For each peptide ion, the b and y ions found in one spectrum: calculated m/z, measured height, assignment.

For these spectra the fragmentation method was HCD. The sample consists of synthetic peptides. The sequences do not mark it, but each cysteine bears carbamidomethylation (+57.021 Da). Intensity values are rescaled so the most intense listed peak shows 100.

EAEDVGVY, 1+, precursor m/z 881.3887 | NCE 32
182.0812 <29> <y1>
201.0870 <57> <b2>
281.1496 <16> <y2>
330.1296 <29> <b3>
445.1565 <100> <b4>
544.2249 <16> <b5>
601.2464 <59> <b6>
700.3148 <8> <b7>

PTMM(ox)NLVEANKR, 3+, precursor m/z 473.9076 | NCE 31
175.1190 <25> <y1>
199.1077 <7> <b2>
244.6506 <3> <y4 2+>
303.2139 <3> <y2>
309.1719 <5> <y5 2+>
330.1482 <12> <b3>
358.7061 <5> <y6 2+>
417.2568 <7> <y3>
472.2696 <3> <y8 2+>
477.1836 <9> <b4>
488.2939 <31> <y4>
545.7873 <8> <y9 2+>
591.2265 <49> <b5>
611.3076 <10> <y10 2+>
617.3365 <100> <y5>
623.3019 <3> <b11 2+>
661.8314 <10> <y11 2+>
704.3106 <16> <b6>
716.4050 <41> <y6>
803.3790 <1> <b7>
829.4890 <3> <y7>
943.5320 <4> <y8>

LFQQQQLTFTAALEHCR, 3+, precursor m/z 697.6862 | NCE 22
175.1190 <5> <y1>
261.1598 <40> <b2>
335.1496 <5> <y2>
357.6712 <4> <y5 2+>
389.2183 <28> <b3>
393.1898 <2> <y6 2+>
428.7083 <2> <y7 2+>
472.2085 <8> <y3>
479.2322 <6> <y8 2+>
517.2769 <11> <b4>
552.7664 <5> <y9 2+>
601.2511 <11> <y4>
603.2902 <20> <y10 2+>
645.3355 <15> <b5>
659.8323 <25> <y11 2+>
714.3351 <9> <y5>
723.8616 <42> <y12 2+>
773.3940 <5> <b6>
785.3723 <11> <y6>
787.8908 <60> <y13 2+>
851.9201 <95> <y14 2+>
856.4094 <6> <y7>
886.4781 <4> <b7>
915.9494 <100> <y15 2+>
957.4571 <6> <y8>
989.4836 <8> <y16 2+>
1205.5731 <2> <y10>

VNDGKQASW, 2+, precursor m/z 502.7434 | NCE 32
205.0972 <100> <y1>
214.1186 <34> <b2>
292.1292 <58> <y2>
329.1456 <11> <b3>
619.3198 <9> <y5>
676.3413 <37> <y6>
713.3577 <22> <b7>
791.3682 <70> <y7>
800.3897 <15> <b8>
905.4112 <62> <y8>

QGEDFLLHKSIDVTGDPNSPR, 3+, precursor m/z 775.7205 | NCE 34
175.1190 <3> <y1>
186.0873 <3> <b2>
272.1717 <4> <y2>
285.6534 <3> <y5 2+>
315.1299 <3> <b3>
359.2037 <3> <y3>
473.2467 <2> <y4>
570.2994 <100> <y5>
685.3264 <2> <y6>
693.3546 <2> <y13 2+>
742.3478 <13> <y7>
761.8840 <3> <y14 2+>
818.4261 <1> <y15 2+>
843.3955 <19> <y8>
940.4523 <3> <b8>
942.4639 <11> <y9>
948.5023 <2> <y17 2+>
1057.4908 <14> <y10>
1170.5750 <3> <y11>
1257.6069 <11> <y12>
1385.7019 <3> <y13>

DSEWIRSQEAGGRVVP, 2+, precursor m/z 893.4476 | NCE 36
116.0706 <17> <y1>
203.0663 <6> <b2>
215.1390 <9> <y2>
332.1089 <17> <b3>
518.1882 <17> <b4>
578.3151 <3> <y11 2+>
584.3515 <7> <y6>
631.2722 <4> <b5>
655.3886 <19> <y7>
727.8968 <24> <y13 2+>
736.8475 <42> <b13 2+>
784.4312 <4> <y8>
786.3817 <11> <b14 2+>
835.9159 <100> <b15 2+>
912.4897 <7> <y9>
999.5218 <22> <y10>
1131.5065 <10> <b9>
1202.5437 <5> <b10>
1259.5651 <4> <b11>

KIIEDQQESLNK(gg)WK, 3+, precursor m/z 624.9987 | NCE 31
147.1128 <22> <y1>
242.1863 <15> <b2>
288.1686 <5> <y3 2+>
300.1736 <3> <b5 2+>
333.1921 <47> <y2>
345.1901 <2> <y4 2+>
355.2704 <42> <b3>
364.2029 <15> <b6 2+>
401.7321 <5> <y5 2+>
428.2322 <8> <b7 2+>
445.2481 <4> <y6 2+>
484.3130 <23> <b4>
492.7535 <9> <b8 2+>
536.2695 <6> <b9 2+>
575.3300 <38> <y3>
599.3399 <44> <b5>
689.3729 <98> <y4>
695.3415 <2> <y10 2+>
727.3985 <43> <b6>
759.8628 <5> <y11 2+>
770.9019 <3> <b12 2+>
802.4570 <48> <y5>
816.4048 <6> <y12 2+>
855.4570 <36> <b7>
872.9468 <2> <y13 2+>
889.4890 <100> <y6>
984.4996 <13> <b8>
1018.5316 <46> <y7>
1071.5317 <12> <b9>
1146.5902 <7> <y8>
1184.6157 <3> <b10>
1298.6587 <2> <b11>

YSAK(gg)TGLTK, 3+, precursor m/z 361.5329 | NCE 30
147.1128 <41> <y1>
181.1259 <1> <y3 2+>
248.1605 <65> <y2>
251.1026 <20> <b2>
260.1605 <1> <y5 2+>
361.2445 <16> <y3>
381.2294 <8> <y6 2+>
416.7480 <7> <y7 2+>
418.2660 <55> <y4>
460.2640 <3> <y8 2+>
519.3137 <100> <y5>
761.4516 <15> <y6>
832.4887 <1> <y7>